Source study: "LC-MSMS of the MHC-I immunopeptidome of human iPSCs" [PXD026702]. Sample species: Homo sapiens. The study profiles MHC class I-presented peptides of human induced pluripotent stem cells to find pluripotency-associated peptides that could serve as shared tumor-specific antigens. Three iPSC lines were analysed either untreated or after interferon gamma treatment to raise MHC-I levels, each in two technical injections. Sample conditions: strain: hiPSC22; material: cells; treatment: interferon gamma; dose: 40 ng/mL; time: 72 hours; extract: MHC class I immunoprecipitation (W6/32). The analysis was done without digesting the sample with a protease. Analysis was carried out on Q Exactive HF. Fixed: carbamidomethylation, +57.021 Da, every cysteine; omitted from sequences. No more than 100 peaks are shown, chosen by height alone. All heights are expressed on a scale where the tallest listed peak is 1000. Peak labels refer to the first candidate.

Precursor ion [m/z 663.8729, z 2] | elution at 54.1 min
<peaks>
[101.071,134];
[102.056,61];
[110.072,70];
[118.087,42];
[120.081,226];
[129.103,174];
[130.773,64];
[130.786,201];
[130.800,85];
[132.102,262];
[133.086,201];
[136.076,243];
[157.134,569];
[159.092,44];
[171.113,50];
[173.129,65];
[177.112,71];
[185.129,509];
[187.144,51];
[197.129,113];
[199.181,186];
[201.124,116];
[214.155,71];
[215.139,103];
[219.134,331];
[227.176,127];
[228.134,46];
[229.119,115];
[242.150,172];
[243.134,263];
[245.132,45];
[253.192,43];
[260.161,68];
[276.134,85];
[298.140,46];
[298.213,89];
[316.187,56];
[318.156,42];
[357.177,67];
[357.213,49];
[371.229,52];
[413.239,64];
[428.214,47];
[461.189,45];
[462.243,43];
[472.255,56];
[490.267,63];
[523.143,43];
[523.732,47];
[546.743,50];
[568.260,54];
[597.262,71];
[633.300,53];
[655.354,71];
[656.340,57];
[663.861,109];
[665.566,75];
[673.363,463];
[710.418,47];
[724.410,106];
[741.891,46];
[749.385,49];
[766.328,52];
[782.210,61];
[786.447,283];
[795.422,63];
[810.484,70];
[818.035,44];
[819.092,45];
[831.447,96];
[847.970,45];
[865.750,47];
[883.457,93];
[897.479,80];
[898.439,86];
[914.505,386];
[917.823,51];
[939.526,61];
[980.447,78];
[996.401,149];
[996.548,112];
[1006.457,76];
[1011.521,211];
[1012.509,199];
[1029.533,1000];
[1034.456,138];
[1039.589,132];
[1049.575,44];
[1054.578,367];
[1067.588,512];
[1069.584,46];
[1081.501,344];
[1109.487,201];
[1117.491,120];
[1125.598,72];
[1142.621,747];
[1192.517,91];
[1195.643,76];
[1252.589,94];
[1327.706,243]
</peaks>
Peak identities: 132.102: y1 +L; 260.161: y2 +Q; 673.363: y6; 786.447: y7 +I; 914.505: y8 +Q; 1029.533: y9 +D; 1142.621: y10 +L; 185.129: b2 +AL; 298.213: b3 +L; 413.239: b4 +D; 810.484: b7 +QIR; 939.526: b8 +E; 996.548: b9 +G; 1067.588: b10 +A; 1195.643: b11 +Q; 242.150: y2-H2O; 243.134: y2-NH3; 656.340: y6-NH3; 897.479: y8-NH3; 1011.521: y9-H2O; 1012.509: y9-NH3; 1125.598: y10-NH3; 490.267: b9-NH3++; 1049.575: b10-H2O; 157.134: a2; 1039.589: a10; 655.354: precursor-NH3++; 199.181: internal LL-CO; 201.124: internal LD-CO; 227.176: internal LL; 229.119: internal LD; 357.177: internal LDQ; 101.071: imm Q; 102.056: imm E
Best candidate: ALLDQIREGAQL (99%)
Modified residues: none
Molecular formula: C57H99N17O19
Calculated monoisotopic mass: 1325.7303 Da
Intensity explained: 54%
Cleavages seen: 10 of 11
Protein match: Actin nucleation-promoting factor WASL (WASL, O00401)
Residues: 408-419
Taxon: Homo sapiens
Residues the ladder does not order: A1-L2